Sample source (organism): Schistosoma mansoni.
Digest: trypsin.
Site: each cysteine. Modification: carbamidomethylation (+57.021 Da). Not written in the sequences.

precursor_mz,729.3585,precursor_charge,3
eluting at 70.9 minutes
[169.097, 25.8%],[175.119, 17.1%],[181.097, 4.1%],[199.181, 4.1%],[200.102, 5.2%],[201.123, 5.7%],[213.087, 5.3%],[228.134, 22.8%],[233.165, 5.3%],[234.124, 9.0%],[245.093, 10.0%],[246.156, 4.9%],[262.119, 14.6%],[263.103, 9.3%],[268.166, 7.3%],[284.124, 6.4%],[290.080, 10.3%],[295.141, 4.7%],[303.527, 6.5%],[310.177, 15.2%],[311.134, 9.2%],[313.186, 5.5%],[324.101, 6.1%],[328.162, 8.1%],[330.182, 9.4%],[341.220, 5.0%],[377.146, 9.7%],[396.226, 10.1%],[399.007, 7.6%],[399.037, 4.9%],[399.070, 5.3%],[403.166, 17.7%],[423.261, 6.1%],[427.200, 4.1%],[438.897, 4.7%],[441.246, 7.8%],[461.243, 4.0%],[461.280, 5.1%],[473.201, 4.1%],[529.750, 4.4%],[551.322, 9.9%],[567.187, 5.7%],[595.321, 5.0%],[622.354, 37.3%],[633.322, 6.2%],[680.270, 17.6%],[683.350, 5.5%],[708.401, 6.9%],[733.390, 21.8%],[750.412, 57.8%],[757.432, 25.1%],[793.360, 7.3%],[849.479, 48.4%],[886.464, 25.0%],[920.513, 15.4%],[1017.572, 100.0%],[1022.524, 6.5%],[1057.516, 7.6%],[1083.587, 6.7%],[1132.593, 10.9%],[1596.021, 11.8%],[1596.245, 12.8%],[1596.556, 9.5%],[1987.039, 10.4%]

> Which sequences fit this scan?
GGYCELLNFDPAVQAQLYK (confidence 99%)

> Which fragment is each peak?
internal PA	169.097
internal QA	200.102
internal DP	213.087
internal LN	228.134
internal NF-CO	234.124
internal NF	262.119
internal FD	263.103
internal PAV	268.166
internal DPA	284.124
internal CE	290.080
y2+	310.177
internal AQL	313.186
internal YC	324.101
internal QAQ	328.162
internal LLN	341.220
internal NFD	377.146
internal PAVQ	396.226
internal CEL	403.166
y3+	423.261
internal QAQL	441.246
y4+	551.322
b5+	567.187
internal PAVQAQ	595.321
y5+	622.354
b6+	680.270
y6-NH3+	733.390
y6+	750.412
b7+	793.360
y7+	849.479
y8+	920.513
y9+	1017.572
y10+	1132.593

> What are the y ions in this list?
y2, y3, y4, y5, y6, y7, y8, y9 and y10.

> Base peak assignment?
The peak at m/z 1017.572 belongs to y9+, i.e. the last 9 residues (PAVQAQLYK), charge 1+.

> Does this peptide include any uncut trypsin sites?
It has none.

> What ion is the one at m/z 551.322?
The identity of the m/z 551.322 peak is y4+: the last 4 residues (QLYK), charge 1+.